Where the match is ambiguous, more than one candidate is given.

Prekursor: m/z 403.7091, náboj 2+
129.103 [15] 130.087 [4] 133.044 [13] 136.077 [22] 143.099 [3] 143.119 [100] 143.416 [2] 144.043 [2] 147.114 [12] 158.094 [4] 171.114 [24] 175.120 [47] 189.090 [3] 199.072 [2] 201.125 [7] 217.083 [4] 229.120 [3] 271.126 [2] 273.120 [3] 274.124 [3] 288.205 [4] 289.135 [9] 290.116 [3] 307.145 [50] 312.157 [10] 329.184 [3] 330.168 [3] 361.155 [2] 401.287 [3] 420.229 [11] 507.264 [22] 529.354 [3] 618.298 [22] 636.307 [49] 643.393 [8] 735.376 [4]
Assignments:
y1 +K	147.114
y2 +C(+57.02)	307.145
y3 +L	420.229
y4 +S	507.264
y5 +E	636.307
y6 +V	735.376
b2 +AV	171.114
y1-H2O	129.103
y1-NH3	130.087
y2-H2O	289.135
y2-NH3	290.116
y5-H2O	618.298
a2	143.119
internal ES-CO	189.090
internal ES-H2O	199.072
internal SL	201.125
internal ES	217.083
internal VE	229.120
internal LC(+57.02)	274.124
internal ESL-H2O	312.157
internal ESL	330.168
internal SLC(+57.02)	361.155
imm. C(cam)	133.044
Call: AVESLC(+57.02)K
Conf.: confident
Mods: carbamidomethylation on C6 | Chemical formula: C33H59N9O12S | Theoretical neutral mass: 805.4004 Da | Intensity explained: 78% | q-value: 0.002 | Source protein: Serine/threonine-protein phosphatase 2A 65 kDa regulatory subunit A alpha isoform (PP2AA1, Q38845) | Organism: Arabidopsis thaliana

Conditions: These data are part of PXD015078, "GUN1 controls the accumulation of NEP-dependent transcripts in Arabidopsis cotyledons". Material from Arabidopsis thaliana was analysed. Conditions of this sample: strain: Col-0; genotype: wild type; material: seedlings (cotyledons); treatment: lincomycin; time: 6 days after sowing; extract: soluble protein fraction. Proteins were proteolysed with trypsin. Instrument | Q Exactive.